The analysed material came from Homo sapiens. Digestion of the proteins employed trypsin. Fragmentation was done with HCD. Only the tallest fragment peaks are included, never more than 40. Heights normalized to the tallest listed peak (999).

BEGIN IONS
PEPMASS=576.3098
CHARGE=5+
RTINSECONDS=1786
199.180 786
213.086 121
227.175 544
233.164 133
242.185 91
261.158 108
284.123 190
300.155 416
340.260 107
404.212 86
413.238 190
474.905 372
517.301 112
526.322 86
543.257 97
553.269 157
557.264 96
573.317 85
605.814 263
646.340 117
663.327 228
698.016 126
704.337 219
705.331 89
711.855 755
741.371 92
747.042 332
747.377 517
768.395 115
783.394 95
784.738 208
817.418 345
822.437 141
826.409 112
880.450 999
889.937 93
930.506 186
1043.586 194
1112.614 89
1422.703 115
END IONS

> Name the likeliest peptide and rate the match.
#1 DAIILIFANKQDLPDAMKPHEIQEK | high, 99%

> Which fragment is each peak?
| m/z | ion |
|---|---|
| 404.212 | y3+ |
| 517.301 | y4+ |
| 646.340 | y5+ |
| 783.394 | y6+ |
| 880.450 | y7+ |
| 605.814 | y10++ |
| 663.327 | y11++ |
| 1422.703 | y12+ |
| 711.855 | y12++ |
| 474.905 | y12+++ |
| 768.395 | y13++ |
| 889.937 | y15++ |
| 698.016 | y18+++ |
| 747.042 | y19+++ |
| 784.738 | y20+++ |
| 822.437 | y21+++ |
| 300.155 | b3+ |
| 413.238 | b4+ |
| 526.322 | b5+ |
| 199.180 | internal II-CO |
| 213.086 | internal PD |
| 227.175 | internal II |
| 233.164 | internal IF-CO |
| 261.158 | internal IF |
| 284.123 | internal PDA |
| 340.260 | internal IIL |
| 543.257 | internal PDAMK |
| 747.377 | y19+++ 13C |

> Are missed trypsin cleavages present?
After K10; 1 in total.

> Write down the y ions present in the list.
y3, y4, y5, y6, y7, y10, y11, y12, y13, y15, y18, y19, y20 and y21.